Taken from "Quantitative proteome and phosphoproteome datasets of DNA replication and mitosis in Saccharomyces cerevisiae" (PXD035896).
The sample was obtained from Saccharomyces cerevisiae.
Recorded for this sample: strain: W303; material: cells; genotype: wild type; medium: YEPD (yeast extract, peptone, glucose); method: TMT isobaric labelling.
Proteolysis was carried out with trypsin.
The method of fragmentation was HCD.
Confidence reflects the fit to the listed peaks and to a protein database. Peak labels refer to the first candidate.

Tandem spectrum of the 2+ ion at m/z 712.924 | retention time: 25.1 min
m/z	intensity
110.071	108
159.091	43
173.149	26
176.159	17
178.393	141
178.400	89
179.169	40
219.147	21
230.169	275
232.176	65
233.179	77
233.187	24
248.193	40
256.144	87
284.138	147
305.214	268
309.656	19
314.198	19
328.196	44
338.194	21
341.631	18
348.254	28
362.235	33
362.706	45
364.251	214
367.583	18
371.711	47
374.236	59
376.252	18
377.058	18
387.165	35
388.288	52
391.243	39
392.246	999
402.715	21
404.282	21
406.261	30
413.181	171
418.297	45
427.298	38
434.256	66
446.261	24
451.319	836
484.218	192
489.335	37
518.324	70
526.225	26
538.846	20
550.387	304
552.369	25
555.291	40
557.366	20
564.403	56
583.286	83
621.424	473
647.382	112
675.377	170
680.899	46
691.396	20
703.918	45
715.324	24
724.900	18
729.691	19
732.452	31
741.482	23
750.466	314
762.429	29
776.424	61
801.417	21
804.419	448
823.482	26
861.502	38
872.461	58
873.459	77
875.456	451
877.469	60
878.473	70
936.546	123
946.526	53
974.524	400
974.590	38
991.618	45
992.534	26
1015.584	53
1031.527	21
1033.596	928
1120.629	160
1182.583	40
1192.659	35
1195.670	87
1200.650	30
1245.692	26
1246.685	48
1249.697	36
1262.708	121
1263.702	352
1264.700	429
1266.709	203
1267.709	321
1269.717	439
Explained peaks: 451.319 -> y1 +K(tmtpro), 550.387 -> y2 +V, 621.424 -> y3 +A, 750.466 -> y4 +E, 936.546 -> y5 +W, 1033.596 -> y6 +P, 392.246 -> b1 +(tmtpro)-S, 675.377 -> b3 +PW, 804.419 -> b4 +E, 875.456 -> b5 +A, 974.524 -> b6 +V, 732.452 -> y4-H2O, 1015.584 -> y6-H2O, 364.251 -> a1, 647.382 -> a3, 776.424 -> a4, 946.526 -> a6, 703.918 -> parent-H2O++, 256.144 -> int. PW-CO, 284.138 -> int. PW, 387.165 -> int. WEA, 413.181 -> int. PWE, 484.218 -> int. PWEA, 583.286 -> int. PWEAV, 159.091 -> imm(W), 305.214 -> cleaved tag
Proposed sequence: (tmtpro)-SPWEAVK(tmtpro) (very strong)
Modifications: a TMTpro tag on the N-terminus and a TMTpro tag on K7; Monoisotopic mass: 1423.8320 Da; Explained intensity: 59%; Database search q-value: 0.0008; Organism: Saccharomyces cerevisiae; Order taken from the database: none